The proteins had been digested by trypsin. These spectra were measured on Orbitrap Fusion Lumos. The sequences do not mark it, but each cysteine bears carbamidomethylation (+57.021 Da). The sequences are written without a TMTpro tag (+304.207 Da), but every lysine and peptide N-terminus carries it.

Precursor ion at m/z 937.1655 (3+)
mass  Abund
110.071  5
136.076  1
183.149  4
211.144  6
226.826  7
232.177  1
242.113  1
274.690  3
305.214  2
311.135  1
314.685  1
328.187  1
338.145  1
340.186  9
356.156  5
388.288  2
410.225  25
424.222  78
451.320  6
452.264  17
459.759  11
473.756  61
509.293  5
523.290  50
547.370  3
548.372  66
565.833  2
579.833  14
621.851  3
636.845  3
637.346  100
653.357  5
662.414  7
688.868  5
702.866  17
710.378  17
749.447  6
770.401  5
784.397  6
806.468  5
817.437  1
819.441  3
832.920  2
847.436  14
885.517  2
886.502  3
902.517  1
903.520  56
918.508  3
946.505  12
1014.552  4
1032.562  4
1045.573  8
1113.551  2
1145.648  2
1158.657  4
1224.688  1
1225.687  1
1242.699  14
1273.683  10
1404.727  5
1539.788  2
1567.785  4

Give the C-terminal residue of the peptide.
That is lysine (K).

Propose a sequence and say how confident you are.
  GQYGHVVIDMYPLEPGSNPK	almost certain

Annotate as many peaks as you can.
110.071 [immonium H], 136.076 [immonium Y], 183.149 [int. PL-CO], 211.144 [int. PL], 242.113 [int. PGS], 274.690 [y2^2+], 305.214 [intact tag], 328.187 [int. VID], 340.186 [int. PLE], 356.156 [int. PGSN], 424.222 [b5^2+], 451.320 [y1], 452.264 [y6^2+], 473.756 [b6^2+], 523.290 [b7^2+], 548.372 [y2], 579.833 [b8^2+], 621.851 [y9^2+], 637.346 [b9^2+], 653.357 [b3], 662.414 [y3], 702.866 [b10^2+], 710.378 [b4], 749.447 [y4], 784.397 [b11^2+], 806.468 [y5], 819.441 [a5], 832.920 [b12^2+], 847.436 [b5], 885.517 [y6-H2O], 886.502 [y6-NH3], 903.520 [y6], 918.508 [a6], 946.505 [b6], 1014.552 [y7-H2O], 1032.562 [y7], 1045.573 [b7], 1145.648 [y8], 1158.657 [b8], 1224.688 [y9-H2O], 1225.687 [y9-H2O isotope], 1242.699 [y9], 1273.683 [b9], 1404.727 [b10], 1539.788 [a11], 1567.785 [b11]